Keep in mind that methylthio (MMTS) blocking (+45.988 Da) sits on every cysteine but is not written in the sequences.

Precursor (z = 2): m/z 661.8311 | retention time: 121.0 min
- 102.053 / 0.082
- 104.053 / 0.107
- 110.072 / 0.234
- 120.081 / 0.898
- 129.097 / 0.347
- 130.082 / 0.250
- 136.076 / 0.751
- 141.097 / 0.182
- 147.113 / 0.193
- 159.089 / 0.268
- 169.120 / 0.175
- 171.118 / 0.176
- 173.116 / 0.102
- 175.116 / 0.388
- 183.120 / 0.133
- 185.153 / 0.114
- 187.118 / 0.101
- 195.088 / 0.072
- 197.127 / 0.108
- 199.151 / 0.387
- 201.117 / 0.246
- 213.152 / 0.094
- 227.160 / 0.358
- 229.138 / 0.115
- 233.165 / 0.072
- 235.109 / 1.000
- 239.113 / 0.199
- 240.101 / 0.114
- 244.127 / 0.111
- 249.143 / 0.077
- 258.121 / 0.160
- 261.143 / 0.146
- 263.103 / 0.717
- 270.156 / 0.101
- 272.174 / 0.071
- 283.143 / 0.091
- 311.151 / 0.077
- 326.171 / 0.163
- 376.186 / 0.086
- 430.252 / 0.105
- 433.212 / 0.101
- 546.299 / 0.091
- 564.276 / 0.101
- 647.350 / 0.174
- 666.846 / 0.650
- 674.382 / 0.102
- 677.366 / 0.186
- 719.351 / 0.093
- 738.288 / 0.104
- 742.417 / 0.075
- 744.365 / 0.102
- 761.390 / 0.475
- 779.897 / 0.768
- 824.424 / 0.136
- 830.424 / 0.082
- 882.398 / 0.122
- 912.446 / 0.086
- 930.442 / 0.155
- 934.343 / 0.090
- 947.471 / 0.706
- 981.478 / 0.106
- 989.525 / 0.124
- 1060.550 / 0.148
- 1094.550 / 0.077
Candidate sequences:
  DFIWNTLNSGR (confident)
Elemental formula: C59H87N17O18
Precursor mass error: +4.6 ppm
Explained intensity: 38%
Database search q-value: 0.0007
Source protein: Citrate synthase (CS, A0A8V1A0Y3)
Protein positions: 334-344
Protein's organism: Gallus gallus
Precursor neutral mass: 1321.648 Da
Stretches of unproven order: D1-F2, N8-G10
Interpreted peaks: imm(F) (120.081) | imm(W) (159.089) | y1 (175.116) | a2 (235.109) | b2 (263.103) | b3 (376.186) | y4 (433.212) | y5 (546.299) | y6 (647.350) | y7-NH3 (744.365) | y7 (761.390) | y8-NH3 (930.442) | y8 (947.471) | y9 (1060.550)

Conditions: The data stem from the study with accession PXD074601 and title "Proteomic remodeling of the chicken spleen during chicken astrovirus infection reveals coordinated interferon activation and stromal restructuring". Source organism: Gallus gallus. Conditions of this sample: strain: specific-pathogen-free White Leghorn; material: spleen; time: 4 days post-infection. Proteins were cut into peptides with trypsin. Acquisition was done on Q Exactive.